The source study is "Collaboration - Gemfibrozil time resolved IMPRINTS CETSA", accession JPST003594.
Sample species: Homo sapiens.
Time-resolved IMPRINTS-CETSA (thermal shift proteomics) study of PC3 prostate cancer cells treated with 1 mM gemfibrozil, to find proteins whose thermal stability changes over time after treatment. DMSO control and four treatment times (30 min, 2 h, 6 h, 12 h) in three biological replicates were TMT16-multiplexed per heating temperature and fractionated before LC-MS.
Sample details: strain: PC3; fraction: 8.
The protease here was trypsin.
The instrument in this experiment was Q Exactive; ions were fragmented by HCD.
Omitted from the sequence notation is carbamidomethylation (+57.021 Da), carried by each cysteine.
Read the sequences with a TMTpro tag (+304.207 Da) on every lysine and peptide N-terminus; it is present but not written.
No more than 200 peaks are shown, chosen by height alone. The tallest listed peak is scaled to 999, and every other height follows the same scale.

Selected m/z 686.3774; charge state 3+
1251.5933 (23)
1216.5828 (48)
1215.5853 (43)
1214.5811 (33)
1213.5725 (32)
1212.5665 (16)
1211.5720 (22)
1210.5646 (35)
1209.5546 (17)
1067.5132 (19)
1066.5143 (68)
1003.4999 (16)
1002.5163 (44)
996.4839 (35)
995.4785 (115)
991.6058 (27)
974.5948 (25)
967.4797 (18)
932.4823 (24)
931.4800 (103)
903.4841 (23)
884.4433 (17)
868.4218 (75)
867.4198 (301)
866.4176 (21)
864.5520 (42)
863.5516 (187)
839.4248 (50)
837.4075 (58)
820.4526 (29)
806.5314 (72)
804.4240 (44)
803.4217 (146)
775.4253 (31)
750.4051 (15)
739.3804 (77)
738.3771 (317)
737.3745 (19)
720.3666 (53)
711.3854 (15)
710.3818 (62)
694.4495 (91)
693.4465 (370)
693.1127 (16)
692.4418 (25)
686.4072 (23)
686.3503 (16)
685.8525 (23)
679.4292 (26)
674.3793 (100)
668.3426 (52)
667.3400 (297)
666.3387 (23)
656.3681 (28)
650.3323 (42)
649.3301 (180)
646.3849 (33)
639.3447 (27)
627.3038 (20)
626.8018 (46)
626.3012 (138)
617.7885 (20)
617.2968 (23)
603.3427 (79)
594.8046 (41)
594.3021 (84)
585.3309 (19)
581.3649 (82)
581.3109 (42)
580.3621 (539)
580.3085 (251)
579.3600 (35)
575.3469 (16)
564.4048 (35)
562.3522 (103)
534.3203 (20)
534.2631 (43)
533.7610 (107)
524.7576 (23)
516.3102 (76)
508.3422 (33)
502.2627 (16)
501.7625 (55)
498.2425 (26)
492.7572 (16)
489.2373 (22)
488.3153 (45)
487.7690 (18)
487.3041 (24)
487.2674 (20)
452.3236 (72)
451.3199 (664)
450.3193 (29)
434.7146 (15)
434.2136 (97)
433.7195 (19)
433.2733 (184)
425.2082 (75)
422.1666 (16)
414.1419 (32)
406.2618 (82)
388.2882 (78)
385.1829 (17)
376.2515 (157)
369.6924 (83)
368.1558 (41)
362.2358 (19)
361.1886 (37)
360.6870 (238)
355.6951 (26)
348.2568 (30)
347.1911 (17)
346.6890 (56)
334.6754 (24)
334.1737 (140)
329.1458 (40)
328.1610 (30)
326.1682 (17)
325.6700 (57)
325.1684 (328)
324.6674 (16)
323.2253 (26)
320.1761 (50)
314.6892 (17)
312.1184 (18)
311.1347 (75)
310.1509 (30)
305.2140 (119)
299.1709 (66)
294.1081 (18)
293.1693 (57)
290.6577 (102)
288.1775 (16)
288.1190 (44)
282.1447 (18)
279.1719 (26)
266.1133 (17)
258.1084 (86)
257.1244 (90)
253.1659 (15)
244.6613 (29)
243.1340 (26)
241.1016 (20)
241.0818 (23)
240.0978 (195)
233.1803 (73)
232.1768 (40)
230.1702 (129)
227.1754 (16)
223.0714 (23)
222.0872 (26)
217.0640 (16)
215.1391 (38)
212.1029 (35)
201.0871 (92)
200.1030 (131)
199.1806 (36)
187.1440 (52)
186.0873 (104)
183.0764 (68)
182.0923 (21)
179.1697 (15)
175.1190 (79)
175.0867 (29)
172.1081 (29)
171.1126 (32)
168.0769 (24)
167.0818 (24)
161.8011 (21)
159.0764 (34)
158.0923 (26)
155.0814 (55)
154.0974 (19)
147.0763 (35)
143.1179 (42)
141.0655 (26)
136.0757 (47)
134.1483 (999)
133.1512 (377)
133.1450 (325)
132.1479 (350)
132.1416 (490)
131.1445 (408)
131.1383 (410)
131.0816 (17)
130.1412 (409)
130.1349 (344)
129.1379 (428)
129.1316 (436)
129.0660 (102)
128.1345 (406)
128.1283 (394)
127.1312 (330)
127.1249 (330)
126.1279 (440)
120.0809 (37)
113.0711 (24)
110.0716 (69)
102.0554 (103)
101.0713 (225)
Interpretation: AGM(ox)SAEQAQGLLEK
Confidence: almost certain
Elemental formula: C75[13C]14H151N19[15N]4O29S
Monoisotopic mass: 2056.1120 Da
Share of listed intensity explained: 75%
Neutral mass: 2056.110 Da
Peaks accounted for: 101.0713 (imm. Q); 102.0554 (imm. E); 126.1279 (tag reporter); 127.1249 (tag reporter); 127.1312 (tag reporter); 128.1283 (tag reporter); 128.1345 (tag reporter); 129.1316 (tag reporter); 129.1379 (tag reporter); 130.1349 (tag reporter); 130.1412 (tag reporter); 131.0816 (internal-SA-CO); 131.1383 (tag reporter); 131.1445 (tag reporter); 132.1416 (tag reporter); 132.1479 (tag reporter); 133.1450 (tag reporter); 133.1512 (tag reporter); 134.1483 (tag reporter); 141.0655 (internal-SA-H2O); 143.1179 (internal-GL-CO); 158.0923 (internal-QG-CO); 159.0764 (internal-SA); 171.1126 (internal-GL); 172.1081 (internal-QA-CO); 183.0764 (internal-AE-H2O); 186.0873 (internal-QG); 199.1806 (internal-LL-CO); 200.1030 (internal-QA); 201.0871 (internal-AE); 215.1391 (internal-LE-CO); 227.1754 (internal-LL); 240.0978 (internal-EQ-H2O); 241.1016 (internal-EQ-H2O isotope); 243.1340 (internal-LE); 257.1244 (internal-AQG); 258.1084 (internal-EQ); 288.1190 (internal-SAE); 299.1709 (internal-QGL); 305.2140 (whole tag); 311.1347 (internal-AEQ-H2O); 328.1610 (internal-QAQ); 329.1458 (internal-AEQ); 348.2568 (a1); 376.2515 (b1); 385.1829 (internal-QAQG); 433.2733 (b2); 451.3199 (y1); 452.3236 (y1 isotope); 487.3041 (y6-H2O++); 516.3102 (b3-CH4SO); 562.3522 (y2-H2O); 580.3085 (b3); 580.3621 (y2); 581.3109 (b3 isotope); 581.3649 (y2 isotope); 603.3427 (b4-CH4SO); 639.3447 (a4); 649.3301 (b4-H2O); 650.3323 (b4-H2O isotope); 667.3400 (b4); 668.3426 (b4 isotope); 674.3793 (b5-CH4SO); 693.4465 (y3); 694.4495 (y3 isotope); 710.3818 (a5); 711.3854 (a5 isotope); 720.3666 (b5-H2O); 738.3771 (b5); 739.3804 (b5 isotope); 803.4217 (b6-CH4SO); 804.4240 (b6-CH4SO isotope); 806.5314 (y4); 839.4248 (a6); 863.5516 (y5); 864.5520 (y5 isotope); 867.4198 (b6); 868.4218 (b6 isotope); 931.4800 (b7-CH4SO); 932.4823 (b7-CH4SO isotope); 967.4797 (a7); 991.6058 (y6); 995.4785 (b7); 996.4839 (b7 isotope); 1002.5163 (b8-CH4SO); 1066.5143 (b8); 1067.5132 (b8 isotope); 1251.5933 (b10)